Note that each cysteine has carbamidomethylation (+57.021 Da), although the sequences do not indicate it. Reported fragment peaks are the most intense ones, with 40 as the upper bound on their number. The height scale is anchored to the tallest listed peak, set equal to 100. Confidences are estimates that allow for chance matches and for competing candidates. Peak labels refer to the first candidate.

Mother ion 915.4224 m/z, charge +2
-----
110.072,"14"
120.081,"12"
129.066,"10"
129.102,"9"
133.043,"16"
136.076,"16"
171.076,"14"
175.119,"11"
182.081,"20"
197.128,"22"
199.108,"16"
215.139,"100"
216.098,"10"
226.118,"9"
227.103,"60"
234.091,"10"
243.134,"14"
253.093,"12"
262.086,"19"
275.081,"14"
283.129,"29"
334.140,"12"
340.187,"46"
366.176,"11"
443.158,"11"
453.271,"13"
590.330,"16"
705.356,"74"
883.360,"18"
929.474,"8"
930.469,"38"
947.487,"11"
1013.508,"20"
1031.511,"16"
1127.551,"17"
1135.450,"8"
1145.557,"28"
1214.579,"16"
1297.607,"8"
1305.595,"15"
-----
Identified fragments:
182.081  y1 +Y
283.129  y2 +T
443.158  y3 +C
883.360  y7
1135.450  y9 +HD
243.134  b2 +EI
340.187  b3 +P
947.487  b8
929.474  b8-H2O
215.139  a2
366.176  internal-IHD
453.271  internal-IPEI
590.330  internal-PEIIH
705.356  internal-PEIIHD
110.072  imm H
133.043  imm C(cam)
136.076  imm Y
Leading candidate: EIPEIIHDPQTNCTY
Chance of being right: 98%
Not ruled out: n/a
Error: +0.0 ppm
Backbone bonds with an ion: 7 of 14
Observed mass: 1828.830 Da
Peptide ends: one end was not made by the enzyme

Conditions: The study's record names Spodoptera frugiperda and Trichoplusia ni. Experimental condition: strain: Sf21; material: cells; extract: tryptic peptides, high pH reversed-phase prefractionated; method: MaxQuant Andromeda peak list, HCD FTMS. The peptides result from digestion with trypsin. Processing: isotope clusters collapsed and converted to charge 1; other peaks left as measured.